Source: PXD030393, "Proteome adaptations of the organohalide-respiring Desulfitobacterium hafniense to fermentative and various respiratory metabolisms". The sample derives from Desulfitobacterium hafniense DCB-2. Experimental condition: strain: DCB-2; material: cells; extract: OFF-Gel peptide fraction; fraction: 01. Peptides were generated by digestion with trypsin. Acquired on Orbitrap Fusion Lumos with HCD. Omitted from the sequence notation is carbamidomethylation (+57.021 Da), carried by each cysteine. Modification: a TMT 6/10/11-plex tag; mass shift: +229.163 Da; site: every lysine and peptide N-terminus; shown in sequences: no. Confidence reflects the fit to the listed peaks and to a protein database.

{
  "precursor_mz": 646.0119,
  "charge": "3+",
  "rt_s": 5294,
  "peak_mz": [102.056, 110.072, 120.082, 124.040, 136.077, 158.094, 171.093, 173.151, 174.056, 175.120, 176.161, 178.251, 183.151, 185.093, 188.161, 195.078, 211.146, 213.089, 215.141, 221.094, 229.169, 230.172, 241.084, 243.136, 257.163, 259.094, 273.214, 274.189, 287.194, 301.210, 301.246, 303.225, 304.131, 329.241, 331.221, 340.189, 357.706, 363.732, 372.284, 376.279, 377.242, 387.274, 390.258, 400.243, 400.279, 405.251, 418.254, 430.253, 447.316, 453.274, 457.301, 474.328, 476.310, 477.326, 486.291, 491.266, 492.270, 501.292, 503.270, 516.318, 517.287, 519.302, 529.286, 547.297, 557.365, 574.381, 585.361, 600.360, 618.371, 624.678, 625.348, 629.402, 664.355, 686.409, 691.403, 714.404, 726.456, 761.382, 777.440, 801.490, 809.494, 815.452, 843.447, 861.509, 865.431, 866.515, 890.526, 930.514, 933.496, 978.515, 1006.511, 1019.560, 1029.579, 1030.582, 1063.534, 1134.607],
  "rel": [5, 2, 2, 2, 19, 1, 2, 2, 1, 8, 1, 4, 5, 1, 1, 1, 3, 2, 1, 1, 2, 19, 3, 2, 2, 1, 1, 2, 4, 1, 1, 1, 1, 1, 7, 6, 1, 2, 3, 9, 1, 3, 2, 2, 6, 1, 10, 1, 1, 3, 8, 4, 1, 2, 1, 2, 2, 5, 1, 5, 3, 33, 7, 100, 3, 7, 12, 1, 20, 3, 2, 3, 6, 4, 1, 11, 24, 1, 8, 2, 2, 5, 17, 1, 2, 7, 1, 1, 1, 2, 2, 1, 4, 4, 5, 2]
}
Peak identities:
  175.120 y1 +R
  274.189 y2 +V
  387.274 y3 +I
  516.318 y4 +E
  629.402 y5 +I
  726.456 y6 +P
  363.732 y6++
  930.514 y8 +GM(+15.99)
  547.297 y9++ +Y
  287.194 b1 +G
  400.279 b2 +L
  457.301 b3 +G
  585.361 b4 +Q
  714.404 b5 +E
  843.447 b6 +E
  1006.511 b7 +Y
  1063.534 b8 +G
  158.094 y1-NH3
  257.163 y2-NH3
  809.494 y7-CH4SO
  866.515 y8-CH4SO
  1029.579 y9-CH4SO
  372.284 a2
  557.365 a4
  686.409 a5
  815.452 a6
  978.515 a7
  624.678 prec-CH4SO+++
  183.151 int. PI-CO
  211.146 int. PI
  215.141 int. IE-CO
  221.094 int. YG
  241.084 int. EE-H2O
  243.136 int. IE
  259.094 int. EE
  340.189 int. PIE
  453.274 int. PIEI
  102.056 immonium E
  136.077 immonium Y
  230.172 intact tag
  1030.582 y9-CH4SO M+1
Potential peptides: {"GLGQEEYGM(+15.99)PIEIVR": "very high, 99%"}
Modifications: oxidation on M9 | Formula: C82[13C]4H139N20[15N]O27S | Calculated mass: 1934.9975 Da | Precursor error: +8.5 ppm | Explained intensity: 64% | Cleavages seen: 14 of 14 | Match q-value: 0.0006 | Observed mass: 1935.014 Da